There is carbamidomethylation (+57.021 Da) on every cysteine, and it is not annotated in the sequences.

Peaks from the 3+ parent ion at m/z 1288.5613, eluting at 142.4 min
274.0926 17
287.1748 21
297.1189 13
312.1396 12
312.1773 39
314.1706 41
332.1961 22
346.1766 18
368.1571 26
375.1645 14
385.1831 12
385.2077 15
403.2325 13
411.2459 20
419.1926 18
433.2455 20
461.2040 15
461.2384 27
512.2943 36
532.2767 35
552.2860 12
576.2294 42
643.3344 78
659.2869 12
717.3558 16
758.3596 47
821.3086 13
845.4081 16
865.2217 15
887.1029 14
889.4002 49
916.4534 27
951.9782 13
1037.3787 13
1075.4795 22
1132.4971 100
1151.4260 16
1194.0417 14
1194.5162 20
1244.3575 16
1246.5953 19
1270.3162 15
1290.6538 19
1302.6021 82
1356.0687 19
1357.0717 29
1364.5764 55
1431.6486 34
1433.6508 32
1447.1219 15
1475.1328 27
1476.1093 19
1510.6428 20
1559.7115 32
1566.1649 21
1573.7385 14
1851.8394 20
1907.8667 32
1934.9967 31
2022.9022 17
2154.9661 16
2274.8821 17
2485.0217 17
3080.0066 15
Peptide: AFIEAGQQAGYPFTDDMNGYQQEGLGWMDMTVHR
ID confidence: 90%
PTMs: none
Formula: C169H243N45O54S3
Monoisotopic mass: 3862.6814 Da
Mass error: -5.0 ppm
Bonds covered: 19 of 33
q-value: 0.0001
Protein match: Choline dehydrogenase (CHDH, A0A671YNX8)
Measured neutral mass: 3862.662 Da
Residues whose order the peaks leave open: A1-I3, G6-Q7, G10-Y11, P12-N18, G19-Q21, G24-L25, H33-R34
Peak annotations: 312.1773 is y2+, 411.2459 is y3+, 512.2943 is y4+, 643.3344 is y5+, 758.3596 is y6+, 889.4002 is y7+, 1075.4795 is y8+, 1132.4971 is y9+, 1302.6021 is y11+, 1431.6486 is y12+, 1559.7115 is y13+, 1907.8667 is y16+, 1364.5764 is y23++, 332.1961 is b3+, 461.2384 is b4+, 532.2767 is b5+, 717.3558 is b7+, 845.4081 is b8+, 916.4534 is b9+, 1356.0687 is y23-NH3++, 433.2455 is a4+, 314.1706 is internal IEA, 346.1766 is internal PFT, 385.1831 is internal AGQQ, 461.2040 is internal PFTD, 576.2294 is internal PFTDD

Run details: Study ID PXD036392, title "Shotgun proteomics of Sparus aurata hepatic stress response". Material from Sparus aurata was analysed. Experimental condition: material: liver; trial: overcrowding; time: 54 days. Digested with trypsin. The measurements were made on Q Exactive.